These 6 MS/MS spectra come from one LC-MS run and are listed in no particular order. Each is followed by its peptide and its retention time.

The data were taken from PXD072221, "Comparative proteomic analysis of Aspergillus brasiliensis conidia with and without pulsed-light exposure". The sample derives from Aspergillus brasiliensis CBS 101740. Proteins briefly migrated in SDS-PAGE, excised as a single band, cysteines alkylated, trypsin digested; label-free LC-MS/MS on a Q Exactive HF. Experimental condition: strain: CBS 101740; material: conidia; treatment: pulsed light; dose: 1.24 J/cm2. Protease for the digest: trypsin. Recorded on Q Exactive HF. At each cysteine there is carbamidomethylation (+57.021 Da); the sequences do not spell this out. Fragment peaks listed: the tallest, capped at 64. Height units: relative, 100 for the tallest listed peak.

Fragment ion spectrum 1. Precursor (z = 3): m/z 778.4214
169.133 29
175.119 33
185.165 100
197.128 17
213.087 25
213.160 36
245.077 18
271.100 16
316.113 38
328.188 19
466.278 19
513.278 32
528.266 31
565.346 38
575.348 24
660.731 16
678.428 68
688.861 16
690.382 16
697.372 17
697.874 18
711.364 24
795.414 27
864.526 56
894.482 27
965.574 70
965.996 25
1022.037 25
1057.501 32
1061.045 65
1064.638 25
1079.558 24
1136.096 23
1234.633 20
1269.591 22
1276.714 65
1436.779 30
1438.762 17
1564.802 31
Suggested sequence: IVDEALKQCPDVTSVLVYKR
Match probability: 0.99
Marked peaks: y1 175.119 | a2 185.165 | PD internal 213.087 | b2 213.160 | DE internal 245.077 | DEA internal 316.113 | b3 328.188 | y3 466.278 | b5 528.266 | y4 565.346 | y5 678.428 | y7 864.526 | y15-H2O²⁺ 894.482 | y8 965.574 | y18²⁺ 1061.045 | y9 1064.638 | b11 1269.591 | y11 1276.714 | y12 1436.779 | y13 1564.802
Elution time: 51.9 minutes

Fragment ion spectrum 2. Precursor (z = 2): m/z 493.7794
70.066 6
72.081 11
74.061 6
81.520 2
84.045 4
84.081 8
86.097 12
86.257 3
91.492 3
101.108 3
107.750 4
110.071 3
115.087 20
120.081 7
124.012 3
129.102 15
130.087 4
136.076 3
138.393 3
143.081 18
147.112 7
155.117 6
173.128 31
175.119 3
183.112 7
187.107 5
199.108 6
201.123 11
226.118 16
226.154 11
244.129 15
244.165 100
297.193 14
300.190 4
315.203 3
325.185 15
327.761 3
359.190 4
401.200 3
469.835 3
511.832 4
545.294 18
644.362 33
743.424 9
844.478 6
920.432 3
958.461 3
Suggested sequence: AATVVSVDPK
Match probability: 0.99
Marked peaks: imm P 70.066 | imm V 72.081 | imm T 74.061 | imm K-NH3 84.081 | imm K 101.108 | a2 115.087 | y1-H2O 129.102 | y1-NH3 130.087 | b2 143.081 | y1 147.112 | TV-CO internal 173.128 | TV-H2O internal 183.112 | VS internal 187.107 | TV internal 201.123 | b3-H2O 226.118 | y2-H2O 226.154 | b3 244.129 | y2 244.165 | TVV internal 300.190 | b4-H2O 325.185 | y3 359.190 | VSVD internal 401.200 | y5 545.294 | y6 644.362 | y7 743.424 | y8 844.478
Elution time: 22.4 minutes

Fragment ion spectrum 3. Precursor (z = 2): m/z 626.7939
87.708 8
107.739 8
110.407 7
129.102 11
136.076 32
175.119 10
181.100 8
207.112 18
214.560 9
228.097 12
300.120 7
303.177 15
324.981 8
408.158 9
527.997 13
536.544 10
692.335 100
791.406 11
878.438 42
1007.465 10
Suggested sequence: GSTESVPYEGAR
Match probability: 0.99
Marked peaks: imm Y 136.076 | y1 175.119 | b3-H2O 228.097 | y3 303.177 | y6 692.335 | y7 791.406 | y8 878.438
Elution time: 20.7 minutes

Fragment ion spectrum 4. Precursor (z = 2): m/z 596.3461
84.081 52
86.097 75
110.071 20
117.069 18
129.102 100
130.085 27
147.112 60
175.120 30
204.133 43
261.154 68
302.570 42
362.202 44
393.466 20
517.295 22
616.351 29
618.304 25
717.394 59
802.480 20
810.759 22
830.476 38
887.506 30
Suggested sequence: RFVNVTLTGGK
Match probability: 0.99
Marked peaks: imm K-NH3 84.081 | imm L/I 86.097 | y1-H2O 129.102 | y1-NH3 130.085 | y1 147.112 | y2 204.133 | y3 261.154 | y4 362.202 | b4 517.295 | b5 616.351 | b6 717.394 | b7 830.476
Elution time: 29.1 minutes

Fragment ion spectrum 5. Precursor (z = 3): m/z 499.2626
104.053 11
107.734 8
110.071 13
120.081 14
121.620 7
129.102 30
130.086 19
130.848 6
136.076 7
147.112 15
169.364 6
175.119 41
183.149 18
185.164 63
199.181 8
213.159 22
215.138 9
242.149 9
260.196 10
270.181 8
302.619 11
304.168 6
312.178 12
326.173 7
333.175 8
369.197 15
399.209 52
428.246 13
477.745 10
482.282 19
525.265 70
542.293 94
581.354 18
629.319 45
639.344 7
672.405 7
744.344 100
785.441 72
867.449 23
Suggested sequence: KGEINPLDMVSHR
Match probability: 0.99
Marked peaks: imm M 104.053 | imm H 110.071 | y1 175.119 | y2 312.178 | PLD internal 326.173 | y3 399.209 | b4 428.246 | y8²⁺ 477.745 | b5-NH3 525.265 | b5 542.293 | y5 629.319 | b6 639.344 | y6 744.344 | b8 867.449
Elution time: 38.2 minutes

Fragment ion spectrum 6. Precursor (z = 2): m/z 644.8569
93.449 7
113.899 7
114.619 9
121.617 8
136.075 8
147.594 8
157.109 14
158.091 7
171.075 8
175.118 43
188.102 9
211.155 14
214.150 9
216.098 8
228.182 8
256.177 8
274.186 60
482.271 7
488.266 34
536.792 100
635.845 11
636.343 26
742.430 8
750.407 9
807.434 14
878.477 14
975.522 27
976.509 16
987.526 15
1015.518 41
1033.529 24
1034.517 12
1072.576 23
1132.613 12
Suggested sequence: RVPEFIGSEVR
Match probability: 0.99
Marked peaks: y1-H2O 157.109 | y1-NH3 158.091 | y1 175.118 | a2 228.182 | b2 256.177 | y2 274.186 | b4 482.271 | p-H2O²⁺ 635.845 | p-NH3²⁺ 636.343 | b6 742.430 | y7 807.434 | a9 987.526 | b9 1015.518 | y9 1033.529
Probably co-isolated: NTPPQGEIYIR, 2+, precursor 644.34. Ions: b2 216.098 | y6 750.407 | y7 878.477 | y8 975.522 | y9 1072.576
Elution time: 34.0 minutes